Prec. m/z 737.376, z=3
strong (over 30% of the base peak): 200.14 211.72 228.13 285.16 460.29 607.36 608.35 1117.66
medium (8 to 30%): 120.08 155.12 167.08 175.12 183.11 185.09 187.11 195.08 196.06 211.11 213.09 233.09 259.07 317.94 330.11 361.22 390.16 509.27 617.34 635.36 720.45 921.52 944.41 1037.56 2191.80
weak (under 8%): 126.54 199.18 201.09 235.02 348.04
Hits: {"EM[Oxidation]AETLRDVIDSNIFVVSR": "90%"}
PTMs: oxidation on M2 | Formula: C94H156N26O33S | Share of listed intensity explained: 33% | Cleavages seen: 6 of 18 | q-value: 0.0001 | Source protein: Global transcriptional regulator CodY (codY, P39779) | Residues: 26-44 | Measured neutral mass: 2209.106 Da
Annotation:
607.36 y5
460.29 y4
259.07 b2-H2O
361.22 y3
720.45 y6
120.08 F immonium
213.09 b2-CH4SO
921.52 y8
175.12 y1
944.41 b8-H2O
330.11 b3-H2O

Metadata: The sample is from Bacillus subtilis subsp. subtilis str. 168. Sample conditions: strain: 168. The digesting enzyme was trypsin. These spectra were measured on Q Exactive.